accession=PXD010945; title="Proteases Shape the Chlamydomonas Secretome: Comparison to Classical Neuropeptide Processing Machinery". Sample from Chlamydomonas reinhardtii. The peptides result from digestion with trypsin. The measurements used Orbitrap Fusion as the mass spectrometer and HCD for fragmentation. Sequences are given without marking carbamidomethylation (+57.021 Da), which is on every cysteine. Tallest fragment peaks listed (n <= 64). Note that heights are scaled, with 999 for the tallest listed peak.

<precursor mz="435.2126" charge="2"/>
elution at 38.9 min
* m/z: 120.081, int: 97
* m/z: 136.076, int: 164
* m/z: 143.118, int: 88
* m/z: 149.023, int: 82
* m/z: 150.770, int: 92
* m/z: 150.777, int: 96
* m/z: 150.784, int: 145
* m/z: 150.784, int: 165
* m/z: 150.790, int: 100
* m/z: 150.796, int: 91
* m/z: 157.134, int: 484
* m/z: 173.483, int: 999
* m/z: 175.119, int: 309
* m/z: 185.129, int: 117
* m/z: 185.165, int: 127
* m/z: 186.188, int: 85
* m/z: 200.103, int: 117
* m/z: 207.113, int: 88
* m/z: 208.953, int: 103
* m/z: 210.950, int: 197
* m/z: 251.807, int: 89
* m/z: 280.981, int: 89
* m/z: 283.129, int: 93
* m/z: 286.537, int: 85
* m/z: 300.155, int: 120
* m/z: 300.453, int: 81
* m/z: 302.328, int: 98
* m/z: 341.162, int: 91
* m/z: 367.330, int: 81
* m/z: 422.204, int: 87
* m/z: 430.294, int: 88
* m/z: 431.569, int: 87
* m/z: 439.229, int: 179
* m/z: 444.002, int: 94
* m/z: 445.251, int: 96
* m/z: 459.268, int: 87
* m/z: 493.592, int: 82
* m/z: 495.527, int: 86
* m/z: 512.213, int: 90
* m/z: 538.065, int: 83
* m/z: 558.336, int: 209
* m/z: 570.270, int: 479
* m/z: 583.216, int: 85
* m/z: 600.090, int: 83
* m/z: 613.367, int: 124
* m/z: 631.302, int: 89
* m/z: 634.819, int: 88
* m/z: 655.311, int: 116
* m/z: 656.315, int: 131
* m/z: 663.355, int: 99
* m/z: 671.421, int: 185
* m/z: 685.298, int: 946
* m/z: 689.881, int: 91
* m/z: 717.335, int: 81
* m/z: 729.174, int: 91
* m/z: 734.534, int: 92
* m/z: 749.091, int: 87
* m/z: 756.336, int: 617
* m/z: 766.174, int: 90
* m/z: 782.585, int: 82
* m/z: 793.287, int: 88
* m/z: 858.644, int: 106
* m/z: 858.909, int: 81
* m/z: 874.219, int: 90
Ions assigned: y1 = 175.119, y3 = 439.229, y4 = 570.270, y5 = 685.298, y6 = 756.336, b2 = 185.129, b3 = 300.155, y3-NH3 = 422.204, a2 = 157.134, imm Y = 136.076
Assignment: LADMYTR
ID confidence: secure, 99%
Modified residues: none | Molecular formula: C37H60N10O12S | Monoisotopic mass: 868.4113 Da | Precursor error: -0.7 ppm | Matched intensity: 36% | Backbone bonds with an ion: 5 of 6 | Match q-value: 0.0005 | Taxon: Chlamydomonas reinhardtii